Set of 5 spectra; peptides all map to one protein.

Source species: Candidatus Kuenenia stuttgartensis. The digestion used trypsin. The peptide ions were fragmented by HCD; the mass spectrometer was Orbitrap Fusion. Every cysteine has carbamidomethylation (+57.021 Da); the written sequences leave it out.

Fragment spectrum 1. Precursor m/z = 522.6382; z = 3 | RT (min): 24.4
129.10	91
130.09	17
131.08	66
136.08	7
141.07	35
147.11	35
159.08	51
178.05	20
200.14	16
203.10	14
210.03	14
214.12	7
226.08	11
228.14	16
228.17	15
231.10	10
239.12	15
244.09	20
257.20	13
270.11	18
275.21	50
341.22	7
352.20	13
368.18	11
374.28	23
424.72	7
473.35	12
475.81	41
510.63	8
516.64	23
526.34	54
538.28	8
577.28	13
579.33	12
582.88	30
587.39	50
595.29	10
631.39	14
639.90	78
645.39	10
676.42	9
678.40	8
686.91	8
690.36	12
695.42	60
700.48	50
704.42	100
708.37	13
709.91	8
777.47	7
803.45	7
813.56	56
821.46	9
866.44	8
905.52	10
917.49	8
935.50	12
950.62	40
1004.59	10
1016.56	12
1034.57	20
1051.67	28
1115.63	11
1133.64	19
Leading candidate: GTENLTHLINVVKK (confident)
Annotation:
129.10	91	y1-H2O
130.09	17	y1-NH3
131.08	66	a2
136.08	7	none
141.07	35	b2-H2O
147.11	35	y1
159.08	51	b2
178.05	20	none
200.14	16	int. NL-CO
203.10	14	int. TE-CO
210.03	14	none
214.12	7	int. NV
226.08	11	int. EN-H2O
228.14	16	int. NL
228.17	15	int. VK
231.10	10	int. TE
239.12	15	int. TH
244.09	20	int. EN
257.20	13	y2-H2O
270.11	18	b3-H2O
275.21	50	y2
341.22	7	int. LIN
352.20	13	int. LTH
368.18	11	b7-H2O^2
374.28	23	y3
424.72	7	b8-H2O^2
473.35	12	y4
475.81	41	y8^2
510.63	8	none
516.64	23	precursor-H2O^3
526.34	54	y9^2
538.28	8	b10-H2O^2
577.28	13	none
579.33	12	none
582.88	30	y10^2
587.39	50	y5
595.29	10	none
631.39	14	y11-NH3^2
639.90	78	y11^2
645.39	10	none
676.42	9	none
678.40	8	none
686.91	8	none
690.36	12	none
695.42	60	y12-H2O^2
700.48	50	y6
704.42	100	y12^2
708.37	13	none
709.91	8	none
777.47	7	none
803.45	7	none
813.56	56	y7
821.46	9	none
866.44	8	b8
905.52	10	none
917.49	8	none
935.50	12	none
950.62	40	y8
1004.59	10	none
1016.56	12	none
1034.57	20	none
1051.67	28	y9
1115.63	11	none
1133.64	19	none

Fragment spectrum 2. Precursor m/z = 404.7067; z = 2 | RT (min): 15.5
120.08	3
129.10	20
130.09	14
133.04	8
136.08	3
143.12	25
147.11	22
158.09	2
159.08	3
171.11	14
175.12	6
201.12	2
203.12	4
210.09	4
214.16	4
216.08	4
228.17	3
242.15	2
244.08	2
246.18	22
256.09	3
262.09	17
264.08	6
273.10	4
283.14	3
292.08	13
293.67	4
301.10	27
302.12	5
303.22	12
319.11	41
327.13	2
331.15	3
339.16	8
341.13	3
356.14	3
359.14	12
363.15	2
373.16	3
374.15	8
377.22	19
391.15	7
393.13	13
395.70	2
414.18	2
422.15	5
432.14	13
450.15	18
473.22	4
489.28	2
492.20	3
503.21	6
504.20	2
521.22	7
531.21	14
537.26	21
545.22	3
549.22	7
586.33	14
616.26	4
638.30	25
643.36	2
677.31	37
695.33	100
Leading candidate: LGTCMVK (confident)
Annotation:
120.08	3	none
129.10	20	y1-H2O
130.09	14	y1-NH3
133.04	8	immonium C(cam)
136.08	3	none
143.12	25	a2
147.11	22	y1
158.09	2	none
159.08	3	int. GT
171.11	14	b2
175.12	6	none
201.12	2	none
203.12	4	none
210.09	4	none
214.16	4	none
216.08	4	none
228.17	3	y2-H2O
242.15	2	none
244.08	2	int. TC-H2O
246.18	22	y2
256.09	3	none
262.09	17	int. TC
264.08	6	int. CM-CO
273.10	4	none
283.14	3	none
292.08	13	int. CM
293.67	4	none
301.10	27	int. GTC-H2O
302.12	5	none
303.22	12	none
319.11	41	int. GTC
327.13	2	none
331.15	3	none
339.16	8	y6-H2O^2
341.13	3	none
356.14	3	none
359.14	12	none
363.15	2	none
373.16	3	none
374.15	8	none
377.22	19	y3
391.15	7	int. CMV
393.13	13	int. TCM
395.70	2	precursor-H2O^2
414.18	2	b4-H2O
422.15	5	none
432.14	13	none
450.15	18	int. GTCM
473.22	4	none
489.28	2	none
492.20	3	int. TCMV
503.21	6	none
504.20	2	none
521.22	7	none
531.21	14	none
537.26	21	y4
545.22	3	b5-H2O
549.22	7	none
586.33	14	none
616.26	4	none
638.30	25	y5
643.36	2	none
677.31	37	y6-H2O
695.33	100	y6

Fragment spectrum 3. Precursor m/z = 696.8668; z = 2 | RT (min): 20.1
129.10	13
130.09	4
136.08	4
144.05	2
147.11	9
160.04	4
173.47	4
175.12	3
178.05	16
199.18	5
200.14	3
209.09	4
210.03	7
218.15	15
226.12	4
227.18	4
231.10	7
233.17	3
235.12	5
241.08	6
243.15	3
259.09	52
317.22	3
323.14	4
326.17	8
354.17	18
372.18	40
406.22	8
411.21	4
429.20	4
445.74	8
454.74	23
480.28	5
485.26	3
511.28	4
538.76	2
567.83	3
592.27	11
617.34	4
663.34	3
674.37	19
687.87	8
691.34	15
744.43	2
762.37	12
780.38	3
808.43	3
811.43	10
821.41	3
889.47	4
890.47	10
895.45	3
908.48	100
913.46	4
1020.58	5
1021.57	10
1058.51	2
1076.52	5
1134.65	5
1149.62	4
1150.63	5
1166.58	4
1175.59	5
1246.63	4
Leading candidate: EELLPHGHYVAK (confident)
Annotation:
129.10	13	y1-H2O
130.09	4	y1-NH3
136.08	4	immonium Y
144.05	2	none
147.11	9	y1
160.04	4	none
173.47	4	none
175.12	3	none
178.05	16	none
199.18	5	int. LL-CO
200.14	3	y2-H2O
209.09	4	none
210.03	7	none
218.15	15	y2
226.12	4	none
227.18	4	int. LL
231.10	7	a2
233.17	3	none
235.12	5	int. PH
241.08	6	b2-H2O
243.15	3	none
259.09	52	b2
317.22	3	y3
323.14	4	none
326.17	8	none
354.17	18	b3-H2O
372.18	40	b3
406.22	8	y7^2
411.21	4	none
429.20	4	int. PHGH
445.74	8	none
454.74	23	y8^2
480.28	5	y4
485.26	3	b4
511.28	4	y9^2
538.76	2	b9^2
567.83	3	y10^2
592.27	11	int. PHGHY
617.34	4	y5
663.34	3	none
674.37	19	y6
687.87	8	precursor-H2O^2
691.34	15	int. PHGHYV
744.43	2	none
762.37	12	none
780.38	3	none
808.43	3	none
811.43	10	y7
821.41	3	none
889.47	4	none
890.47	10	none
895.45	3	b8-H2O
908.48	100	y8
913.46	4	b8
1020.58	5	none
1021.57	10	y9
1058.51	2	b9-H2O
1076.52	5	b9
1134.65	5	y10
1149.62	4	none
1150.63	5	none
1166.58	4	none
1175.59	5	b10
1246.63	4	b11

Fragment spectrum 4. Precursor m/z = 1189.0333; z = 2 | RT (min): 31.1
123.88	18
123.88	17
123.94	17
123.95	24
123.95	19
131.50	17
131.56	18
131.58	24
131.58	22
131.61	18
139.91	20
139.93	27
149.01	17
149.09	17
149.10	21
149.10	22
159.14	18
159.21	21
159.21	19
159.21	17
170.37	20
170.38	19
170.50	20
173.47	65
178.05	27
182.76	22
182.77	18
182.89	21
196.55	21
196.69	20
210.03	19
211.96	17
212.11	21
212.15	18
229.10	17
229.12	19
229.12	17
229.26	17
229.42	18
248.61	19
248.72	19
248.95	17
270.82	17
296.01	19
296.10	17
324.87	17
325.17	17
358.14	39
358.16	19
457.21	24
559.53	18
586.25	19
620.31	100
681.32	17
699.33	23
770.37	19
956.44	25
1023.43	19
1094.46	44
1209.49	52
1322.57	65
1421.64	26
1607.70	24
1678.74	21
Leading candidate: GGDGAVELADAVIDACNEPNDFK (confident)
Annotation:
123.88	18	none
123.88	17	none
123.94	17	none
123.95	24	none
123.95	19	none
131.50	17	none
131.56	18	none
131.58	24	none
131.58	22	none
131.61	18	none
139.91	20	none
139.93	27	none
149.01	17	none
149.09	17	none
149.10	21	none
149.10	22	none
159.14	18	none
159.21	21	none
159.21	19	none
159.21	17	none
170.37	20	none
170.38	19	none
170.50	20	none
173.47	65	none
178.05	27	none
182.76	22	none
182.77	18	none
182.89	21	none
196.55	21	none
196.69	20	none
210.03	19	none
211.96	17	none
212.11	21	none
212.15	18	none
229.10	17	none
229.12	19	none
229.12	17	none
229.26	17	none
229.42	18	none
248.61	19	none
248.72	19	none
248.95	17	none
270.82	17	none
296.01	19	none
296.10	17	none
324.87	17	none
325.17	17	none
358.14	39	b5
358.16	19	none
457.21	24	b6
559.53	18	none
586.25	19	b7
620.31	100	y5
681.32	17	b8-H2O
699.33	23	b8
770.37	19	b9
956.44	25	b11
1023.43	19	y8
1094.46	44	y9
1209.49	52	y10
1322.57	65	y11
1421.64	26	y12
1607.70	24	y14
1678.74	21	y15

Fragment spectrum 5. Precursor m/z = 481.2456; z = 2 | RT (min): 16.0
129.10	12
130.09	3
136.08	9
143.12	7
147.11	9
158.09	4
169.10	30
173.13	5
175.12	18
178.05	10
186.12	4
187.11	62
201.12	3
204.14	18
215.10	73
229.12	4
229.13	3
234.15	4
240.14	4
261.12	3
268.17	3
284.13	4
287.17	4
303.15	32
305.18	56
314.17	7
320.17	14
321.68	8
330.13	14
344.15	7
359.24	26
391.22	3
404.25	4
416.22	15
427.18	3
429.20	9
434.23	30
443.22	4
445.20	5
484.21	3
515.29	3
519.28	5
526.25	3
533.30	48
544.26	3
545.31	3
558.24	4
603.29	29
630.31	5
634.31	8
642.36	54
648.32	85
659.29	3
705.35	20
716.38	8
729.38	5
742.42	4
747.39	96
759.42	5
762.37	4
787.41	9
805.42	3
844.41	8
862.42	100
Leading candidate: VDVDVETGK (confident)
Annotation:
129.10	12	y1-H2O
130.09	3	y1-NH3
136.08	9	none
143.12	7	none
147.11	9	y1
158.09	4	none
169.10	30	none
173.13	5	none
175.12	18	none
178.05	10	none
186.12	4	y2-H2O
187.11	62	a2
201.12	3	int. VE-CO
204.14	18	y2
215.10	73	b2
229.12	4	int. VE
229.13	3	none
234.15	4	none
240.14	4	none
261.12	3	none
268.17	3	none
284.13	4	none
287.17	4	y3-H2O
303.15	32	none
305.18	56	y3
314.17	7	b3
320.17	14	none
321.68	8	none
330.13	14	int. DVD
344.15	7	int. DVE
359.24	26	none
391.22	3	none
404.25	4	none
416.22	15	y4-H2O
427.18	3	none
429.20	9	b4
434.23	30	y4
443.22	4	int. VDVE
445.20	5	int. DVET
484.21	3	none
515.29	3	y5-H2O
519.28	5	none
526.25	3	none
533.30	48	y5
544.26	3	none
545.31	3	none
558.24	4	none
603.29	29	none
630.31	5	y6-H2O
634.31	8	none
642.36	54	none
648.32	85	y6
659.29	3	none
705.35	20	none
716.38	8	none
729.38	5	y7-H2O
742.42	4	none
747.39	96	y7
759.42	5	none
762.37	4	none
787.41	9	none
805.42	3	none
844.41	8	y8-H2O
862.42	100	y8

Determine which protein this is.
Formate--tetrahydrofolate ligase (ftsH, Q1PUK7, Kuenenia stuttgartiensis).

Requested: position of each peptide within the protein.
EELLPHGHYVAK (36-47), GTENLTHLINVVKK (386-399), GGDGAVELADAVIDACNEPNDFK (442-464), LGTCMVK (512-518), VDVDVETGK (574-582).

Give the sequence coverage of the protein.
They cover 11% of the protein, 65 of its 587 residues.